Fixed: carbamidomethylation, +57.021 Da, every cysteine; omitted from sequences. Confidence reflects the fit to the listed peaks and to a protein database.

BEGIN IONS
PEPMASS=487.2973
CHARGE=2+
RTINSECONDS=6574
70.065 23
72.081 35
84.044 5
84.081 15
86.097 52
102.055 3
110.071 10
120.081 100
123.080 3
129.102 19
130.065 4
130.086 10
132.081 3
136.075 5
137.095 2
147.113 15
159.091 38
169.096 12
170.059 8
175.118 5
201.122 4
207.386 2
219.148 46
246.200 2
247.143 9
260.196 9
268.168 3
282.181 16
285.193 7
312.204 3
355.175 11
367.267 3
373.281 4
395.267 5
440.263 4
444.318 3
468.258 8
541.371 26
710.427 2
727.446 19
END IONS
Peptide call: FVWPAILK (confidence 0.99)
Modified residues: none; Elemental formula: C51H76N10O9; Monoisotopic mass: 972.5797 Da; Mass error: +0.4 ppm; Backbone bonds with an ion: 6 of 7; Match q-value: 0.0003; Source protein: Protein 4.1 homolog,Cytoskeletal protein 4.1,Band 4.1-like protein 1,Band 4.1-like protein 2,Protein 4.1,Band 4.1-like protein 3 (MEDL_32026, A0A8S3SC82); Position in protein: 440-447; Neutral mass: 972.580 Da
Ions assigned:
120.081: imm F
86.097: imm L/I
219.148: a2
159.091: imm W
72.081: imm V
541.371: y5
70.065: imm P
727.446: y6
129.102: y1-H2O
282.181: internal PAI
147.113: y1
84.081: imm K-NH3
169.096: internal PA
355.175: internal WPA
130.086: y1-NH3
260.196: y2
247.143: b2
468.258: internal WPAI
395.267: internal PAIL
373.281: y3
444.318: y4
710.427: y6-NH3

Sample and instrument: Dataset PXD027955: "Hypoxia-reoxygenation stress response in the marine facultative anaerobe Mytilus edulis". Derived from Mytilus edulis. Experimental condition: material: digestive gland mitochondria; extract: phosphoprotein enrichment; treatment: hypoxia-reoxygenation (10 min anoxia, 15 min reoxygenation). Protein cleavage by trypsin. The mass spectrometer was Q Exactive.